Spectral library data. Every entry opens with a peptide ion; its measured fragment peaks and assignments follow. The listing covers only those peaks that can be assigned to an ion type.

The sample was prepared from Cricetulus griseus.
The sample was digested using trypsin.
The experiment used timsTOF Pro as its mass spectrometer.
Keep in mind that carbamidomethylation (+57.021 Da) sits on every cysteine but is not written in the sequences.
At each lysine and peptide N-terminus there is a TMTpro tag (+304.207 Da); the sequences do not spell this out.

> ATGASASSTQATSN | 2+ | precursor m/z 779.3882
101.072[2083] [immonium Q]
534.323[3189] [b3]
605.359[3199] [b4]
674.373[3794] [b5-H2O]
692.388[3162] [b5]
745.411[4147] [b6-H2O]
763.421[8958] [b6]
832.447[2188] [b7-H2O]
850.463[10000] [b7]
919.482[1880] [b8-H2O]
937.497[5702] [b8]
1020.532[5743] [b9-H2O]
1038.545[4160] [b9]
1166.598[5286] [b10]
1209.649[1626] [a11]
1210.644[1671] [a11 iso1]
1219.617[1999] [b11-H2O]
1237.642[6566] [b11]
P(correct): 99%